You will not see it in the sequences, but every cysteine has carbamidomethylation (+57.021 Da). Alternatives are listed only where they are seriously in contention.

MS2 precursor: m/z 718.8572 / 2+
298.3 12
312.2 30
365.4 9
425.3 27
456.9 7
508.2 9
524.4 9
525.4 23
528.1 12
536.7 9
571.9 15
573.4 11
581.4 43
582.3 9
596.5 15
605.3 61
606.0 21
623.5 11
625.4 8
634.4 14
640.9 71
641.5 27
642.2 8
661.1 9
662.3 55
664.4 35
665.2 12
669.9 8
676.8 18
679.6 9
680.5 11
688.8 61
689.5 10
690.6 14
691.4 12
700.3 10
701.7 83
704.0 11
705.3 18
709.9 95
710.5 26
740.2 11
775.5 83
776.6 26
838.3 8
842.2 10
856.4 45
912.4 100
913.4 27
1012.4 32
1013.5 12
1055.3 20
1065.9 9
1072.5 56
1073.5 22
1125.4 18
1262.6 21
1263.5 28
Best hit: GVAHCHGHGVLHR [firm, 99%]
Modifications: only the fixed ones; Chemical formula: C60H93N25O15S; Error: -0.4 ppm; Source protein: Cyclin-dependent kinase B1-1 (CDKB1-1, Q8L4P8); Organism: Oryza sativa; Order not fixed by the main ion series: G7-H8
What each peak is: 312.2 y2, 365.4 b4, 425.3 y3, 456.9 y8++, 524.4 y4, 525.4 b5, 536.7 y9++, 581.4 y5, 582.3 y5 iso1, 605.3 y10++, 640.9 y11++, 662.3 b6, 690.6 y12++, 709.9 precursor-H2O++, 775.5 y7, 776.6 y7 iso1, 838.3 b8-H2O, 856.4 b8, 912.4 y8, 1012.4 b10, 1013.5 b10 iso1, 1072.5 y9, 1073.5 y9 iso1, 1262.6 b12

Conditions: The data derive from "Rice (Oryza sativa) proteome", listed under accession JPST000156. The material is from Oryza sativa. Sample conditions: material: undifferentiated cultured cells; extract: tryptic digest. Proteolysis: trypsin. MS/MS acquired on LTQ Orbitrap. The fragment scans are low resolution (about ±0.5 m/z).